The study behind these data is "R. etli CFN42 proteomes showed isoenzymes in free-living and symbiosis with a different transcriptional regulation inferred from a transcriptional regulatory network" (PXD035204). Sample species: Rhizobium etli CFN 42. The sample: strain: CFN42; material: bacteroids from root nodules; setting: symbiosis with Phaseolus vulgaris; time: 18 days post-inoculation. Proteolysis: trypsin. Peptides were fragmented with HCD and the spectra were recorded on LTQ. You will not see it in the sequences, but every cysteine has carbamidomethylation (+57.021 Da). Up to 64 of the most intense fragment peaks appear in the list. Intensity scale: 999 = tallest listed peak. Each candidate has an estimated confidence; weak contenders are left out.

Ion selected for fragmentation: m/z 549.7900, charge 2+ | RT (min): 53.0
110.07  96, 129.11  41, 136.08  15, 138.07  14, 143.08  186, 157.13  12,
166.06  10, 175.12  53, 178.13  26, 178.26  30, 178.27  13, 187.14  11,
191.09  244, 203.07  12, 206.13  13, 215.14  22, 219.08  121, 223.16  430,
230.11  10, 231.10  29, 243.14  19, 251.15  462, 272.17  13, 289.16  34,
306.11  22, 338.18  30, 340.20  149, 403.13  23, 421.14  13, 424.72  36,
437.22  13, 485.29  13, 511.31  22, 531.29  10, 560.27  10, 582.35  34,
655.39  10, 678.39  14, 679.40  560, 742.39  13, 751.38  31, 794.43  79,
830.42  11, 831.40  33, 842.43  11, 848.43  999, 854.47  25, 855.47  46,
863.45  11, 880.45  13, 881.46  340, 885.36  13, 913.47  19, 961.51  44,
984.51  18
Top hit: HLPGYLENR
Chance of being right: 0.99
PTMs: none; Chemical formula: C49H75N15O14; Precursor mass error: +3.3 ppm; Backbone bonds with an ion: 6 of 8; Protein: Glutathione-dependent peroxiredoxin (RHE_CH00968, Q2KBK7); Position in protein: 53-61; Protein's organism: Rhizobium etli; Precursor neutral mass: 1097.565 Da; Order not fixed by the main ion series: G4-Y5, L6-E7
Peak labels:
ion	m/z
y1	175.12
y2	289.16
y4	531.29
y6	751.38
y7	848.43
y7(2+)	424.72
y8	961.51
b2	251.15
y7-18	830.42
y7-17	831.40
a2	223.16
LE-28 internal	215.14
LE internal	243.14
PGYLE internal	560.27
immonium H	110.07
immonium Y	136.08